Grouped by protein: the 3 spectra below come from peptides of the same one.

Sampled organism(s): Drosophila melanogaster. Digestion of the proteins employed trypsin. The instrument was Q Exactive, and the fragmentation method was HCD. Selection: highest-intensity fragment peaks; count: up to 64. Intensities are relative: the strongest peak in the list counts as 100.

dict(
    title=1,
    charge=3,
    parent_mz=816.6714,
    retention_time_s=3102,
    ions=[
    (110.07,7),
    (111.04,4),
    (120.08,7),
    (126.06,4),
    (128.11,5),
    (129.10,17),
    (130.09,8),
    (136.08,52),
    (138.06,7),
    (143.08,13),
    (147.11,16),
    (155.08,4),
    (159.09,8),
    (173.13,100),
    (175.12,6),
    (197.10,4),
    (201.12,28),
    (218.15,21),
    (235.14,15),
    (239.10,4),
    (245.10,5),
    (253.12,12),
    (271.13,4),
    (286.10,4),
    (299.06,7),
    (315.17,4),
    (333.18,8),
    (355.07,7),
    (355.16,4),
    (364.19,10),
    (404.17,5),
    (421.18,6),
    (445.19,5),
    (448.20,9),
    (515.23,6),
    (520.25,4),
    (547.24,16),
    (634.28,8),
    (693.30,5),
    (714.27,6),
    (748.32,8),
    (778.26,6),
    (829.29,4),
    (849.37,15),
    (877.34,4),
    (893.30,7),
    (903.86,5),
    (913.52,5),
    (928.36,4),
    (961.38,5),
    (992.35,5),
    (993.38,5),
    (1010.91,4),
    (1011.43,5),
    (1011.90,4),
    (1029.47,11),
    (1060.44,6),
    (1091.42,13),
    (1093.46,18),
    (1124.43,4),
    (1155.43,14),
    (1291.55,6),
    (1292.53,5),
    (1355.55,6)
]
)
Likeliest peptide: SIYVDM[Oxidation]RDEDDPM[Oxidation]TNWDDAK (very high, 99%)
Fragment ions:
| m/z | ion |
|---|---|
| 129.10 | y1-18 |
| 130.09 | y1-17 |
| 136.08 | immonium Y |
| 147.11 | y1 |
| 159.09 | immonium W |
| 173.13 | a2 |
| 201.12 | b2 |
| 218.15 | y2 |
| 245.10 | internal PM[Oxidation] |
| 315.17 | y3-18 |
| 333.18 | y3 |
| 364.19 | b3 |
| 448.20 | y4 |
| 515.23 | y9-64^2+ |
| 547.24 | y9^2+ |
| 634.28 | y5 |
| 748.32 | y6 |
| 849.37 | y7 |
| 961.38 | y16-64^2+ |
| 993.38 | y16^2+ |
| 1029.47 | y9-64 |
| 1093.46 | y9 |
| 1124.43 | y18^2+ |
| 1355.55 | b11 |

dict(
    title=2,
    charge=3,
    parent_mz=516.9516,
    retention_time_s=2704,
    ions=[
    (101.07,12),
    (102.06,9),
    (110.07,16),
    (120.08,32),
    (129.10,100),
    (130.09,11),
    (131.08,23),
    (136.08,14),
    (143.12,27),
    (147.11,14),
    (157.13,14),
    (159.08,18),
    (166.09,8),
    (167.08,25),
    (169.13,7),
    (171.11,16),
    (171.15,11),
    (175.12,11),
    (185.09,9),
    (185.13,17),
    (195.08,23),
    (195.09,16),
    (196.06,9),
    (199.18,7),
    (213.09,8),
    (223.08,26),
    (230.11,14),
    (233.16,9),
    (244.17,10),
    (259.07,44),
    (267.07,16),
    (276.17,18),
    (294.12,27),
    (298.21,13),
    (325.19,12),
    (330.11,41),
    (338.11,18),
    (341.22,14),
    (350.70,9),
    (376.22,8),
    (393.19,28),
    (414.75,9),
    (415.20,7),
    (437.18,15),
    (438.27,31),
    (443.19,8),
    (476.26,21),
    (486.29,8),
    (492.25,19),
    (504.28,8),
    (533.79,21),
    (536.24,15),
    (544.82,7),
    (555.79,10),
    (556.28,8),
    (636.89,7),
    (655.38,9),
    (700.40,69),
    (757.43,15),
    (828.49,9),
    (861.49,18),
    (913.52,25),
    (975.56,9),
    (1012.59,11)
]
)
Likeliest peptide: EM[Oxidation]ALIFKPVQTQK (very high, 99%)
Fragment ions:
| m/z | ion |
|---|---|
| 101.07 | immonium Q |
| 102.06 | a1 |
| 120.08 | immonium F |
| 129.10 | y1-18 |
| 130.09 | y1-17 |
| 147.11 | y1 |
| 213.09 | b2-64 |
| 259.07 | b2-18 |
| 298.21 | internal ALI |
| 325.19 | internal PVQ |
| 330.11 | b3-18 |
| 350.70 | y6^2+ |
| 376.22 | y3 |
| 414.75 | y7^2+ |
| 443.19 | b4-18 |
| 504.28 | y4 |
| 544.82 | y9^2+ |
| 556.28 | b5-18 |
| 636.89 | y11^2+ |
| 700.40 | y6 |
| 828.49 | y7 |
| 975.56 | y8 |

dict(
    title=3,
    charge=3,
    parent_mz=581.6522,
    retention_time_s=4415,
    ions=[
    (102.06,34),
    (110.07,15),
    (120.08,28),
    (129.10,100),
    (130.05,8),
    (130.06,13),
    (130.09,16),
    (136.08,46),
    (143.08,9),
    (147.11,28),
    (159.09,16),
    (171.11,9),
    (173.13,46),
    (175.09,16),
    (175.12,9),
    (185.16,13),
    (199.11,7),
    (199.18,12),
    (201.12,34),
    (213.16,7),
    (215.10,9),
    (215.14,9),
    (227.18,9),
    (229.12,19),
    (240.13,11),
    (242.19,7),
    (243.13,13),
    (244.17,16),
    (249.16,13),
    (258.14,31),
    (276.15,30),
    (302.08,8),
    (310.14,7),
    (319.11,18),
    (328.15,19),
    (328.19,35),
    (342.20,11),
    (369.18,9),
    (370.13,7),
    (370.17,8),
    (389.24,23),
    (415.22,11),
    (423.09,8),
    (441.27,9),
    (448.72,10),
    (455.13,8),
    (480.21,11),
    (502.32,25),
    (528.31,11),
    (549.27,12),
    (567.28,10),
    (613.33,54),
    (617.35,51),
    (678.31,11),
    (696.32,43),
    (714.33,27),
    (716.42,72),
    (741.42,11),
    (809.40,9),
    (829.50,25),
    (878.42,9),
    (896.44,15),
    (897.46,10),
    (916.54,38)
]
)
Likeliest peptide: EEKPTEISLVDLIEK (very high, 99%)
Fragment ions:
| m/z | ion |
|---|---|
| 102.06 | a1 |
| 129.10 | y1-18 |
| 130.09 | y1-17 |
| 147.11 | y1 |
| 258.14 | y2-18 |
| 276.15 | y2 |
| 310.14 | internal PTE-18 |
| 328.15 | internal PTE |
| 328.19 | internal LVD |
| 342.20 | internal DLI |
| 369.18 | b3-18 |
| 389.24 | y3 |
| 415.22 | internal SLVD |
| 441.27 | internal LVDL |
| 448.72 | b8-18^2+ |
| 502.32 | y4 |
| 567.28 | b5-18 |
| 617.35 | y5 |
| 696.32 | b6-18 |
| 714.33 | b6 |
| 716.42 | y6 |
| 809.40 | b7-18 |
| 829.50 | y7 |
| 896.44 | b8-18 |
| 916.54 | y8 |

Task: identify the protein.
Zinc finger CCCH domain-containing protein 15 homolog (CG8635, Q7JWR9).

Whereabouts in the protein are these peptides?
EMALIFKPVQTQK (76-88), SIYVDMRDEDDPMTNWDDAK (130-149), EEKPTEISLVDLIEK (214-228).

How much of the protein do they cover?
Coverage = 48/404 residues = 12%.